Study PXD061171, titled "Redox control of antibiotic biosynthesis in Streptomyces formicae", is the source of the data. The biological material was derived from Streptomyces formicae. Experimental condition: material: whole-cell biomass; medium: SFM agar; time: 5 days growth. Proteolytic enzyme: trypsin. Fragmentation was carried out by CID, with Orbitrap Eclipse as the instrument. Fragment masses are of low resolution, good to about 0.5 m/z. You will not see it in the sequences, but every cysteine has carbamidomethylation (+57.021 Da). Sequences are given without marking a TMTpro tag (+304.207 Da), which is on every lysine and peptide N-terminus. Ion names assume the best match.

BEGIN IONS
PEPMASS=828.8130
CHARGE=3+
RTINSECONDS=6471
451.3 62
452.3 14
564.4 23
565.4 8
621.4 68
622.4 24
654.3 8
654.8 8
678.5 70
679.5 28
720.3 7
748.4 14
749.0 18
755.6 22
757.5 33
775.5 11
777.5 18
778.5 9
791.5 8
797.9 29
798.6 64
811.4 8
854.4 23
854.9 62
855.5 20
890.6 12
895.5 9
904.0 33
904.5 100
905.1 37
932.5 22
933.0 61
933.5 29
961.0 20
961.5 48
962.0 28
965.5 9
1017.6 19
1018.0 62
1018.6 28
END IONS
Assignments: {"y1": 451.3, "y1 iso1": 452.3, "y2": 564.4, "y2 iso1": 565.4, "y3": 621.4, "y3 iso1": 622.4, "b10-H2O++": 654.3, "y4": 678.5, "y4 iso1": 679.5, "b11++": 720.3, "b12++": 748.4, "y5": 777.5, "y5 iso1": 778.5, "b13++": 797.9, "b14++": 854.9, "y6 or y15++": 890.6, "b15++": 904.5, "b16++": 933.0, "b17++": 961.5, "b6": 965.5, "b18++": 1018.0}
Hits:
1. EGVDFLDSTGLGVLVGGLK: fairly high
Formula: C100[13C]14H188N22[15N]4O34 | Error: +1.6 ppm | Explained intensity: 63% | Bonds covered: 9 of 18 | Measured neutral mass: 2483.417 Da | Order not fixed by the main ion series: E1-L6, D7-L11